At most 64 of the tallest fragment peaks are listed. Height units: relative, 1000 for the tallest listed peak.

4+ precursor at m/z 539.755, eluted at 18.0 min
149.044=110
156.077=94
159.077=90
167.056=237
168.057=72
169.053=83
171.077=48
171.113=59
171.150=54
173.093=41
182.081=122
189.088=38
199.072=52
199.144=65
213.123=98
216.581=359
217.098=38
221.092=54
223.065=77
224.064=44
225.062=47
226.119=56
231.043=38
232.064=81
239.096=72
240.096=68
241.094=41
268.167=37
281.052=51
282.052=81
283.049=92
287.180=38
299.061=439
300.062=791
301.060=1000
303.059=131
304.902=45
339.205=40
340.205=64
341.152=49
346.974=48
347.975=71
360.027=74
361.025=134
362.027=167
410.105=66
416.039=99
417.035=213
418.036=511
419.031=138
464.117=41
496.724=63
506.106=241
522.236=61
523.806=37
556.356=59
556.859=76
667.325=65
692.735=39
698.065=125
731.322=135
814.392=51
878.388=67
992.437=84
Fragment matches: 731.322 y(6) | 992.437 y(8) | 878.388 y(7) | 667.325 y(6)-64 | 496.724 y(8)^2+ | 221.092 b(2) | 814.392 y(7)-64
Sequence: YGSNKGATQSGINFGNTRHM(ox)
Confidence in the match: 0.60
Neutral mass: 2154.991 Da

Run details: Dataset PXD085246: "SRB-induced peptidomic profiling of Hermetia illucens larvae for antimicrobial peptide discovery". The sample was taken from Hermetia illucens. The sample: material: whole larvae; time: fifth-instar larvae, 24 h after challenge; treatment: untreated control; extract: 8 M urea lysate, ultrafiltration filtrate (peptides). Which protease was used? None; the peptides were measured undigested. Peptides were fragmented with HCD and the spectra were recorded on Q Exactive HF-X.